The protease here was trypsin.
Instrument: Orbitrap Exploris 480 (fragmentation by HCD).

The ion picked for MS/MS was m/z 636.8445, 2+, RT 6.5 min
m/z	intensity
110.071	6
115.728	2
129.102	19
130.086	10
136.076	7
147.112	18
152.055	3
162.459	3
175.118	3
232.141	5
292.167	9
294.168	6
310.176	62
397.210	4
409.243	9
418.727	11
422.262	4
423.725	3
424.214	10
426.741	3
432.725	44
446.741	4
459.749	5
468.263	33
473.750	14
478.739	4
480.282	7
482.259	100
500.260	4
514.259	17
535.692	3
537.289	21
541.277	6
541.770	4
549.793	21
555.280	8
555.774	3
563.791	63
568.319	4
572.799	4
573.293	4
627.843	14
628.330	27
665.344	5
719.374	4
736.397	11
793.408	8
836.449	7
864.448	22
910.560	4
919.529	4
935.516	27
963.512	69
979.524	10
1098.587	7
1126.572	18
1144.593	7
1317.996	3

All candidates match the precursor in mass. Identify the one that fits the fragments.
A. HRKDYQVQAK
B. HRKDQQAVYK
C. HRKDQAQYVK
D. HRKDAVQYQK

Result: B, HRKDQQAVYK. For the b and y ions, the match counts are 9 for A, 19 for B, 14 for C and 9 for D.

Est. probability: 99%
Fragment assignments: 110.071: immonium H, 129.102: y1-H2O, 130.086: y1-NH3, 136.076: immonium Y, 147.112: y1, 292.167: y2-H2O, 294.168: b2, 310.176: y2, 397.210: b6^2, 409.243: y3, 422.262: b3, 423.725: b7-H2O^2, 424.214: b7-NH3^2, 432.725: b7^2, 473.750: b8-NH3^2, 480.282: y4, 482.259: b8^2, 537.289: b4, 555.280: b9-NH3^2, 563.791: b9^2, 568.319: y9^2, 627.843: precursor-H2O^2, 628.330: precursor-NH3^2, 665.344: b5, 719.374: y6-NH3, 736.397: y6, 793.408: b6, 836.449: a7, 864.448: b7, 935.516: a8, 963.512: b8, 979.524: y8, 1098.587: a9, 1126.572: b9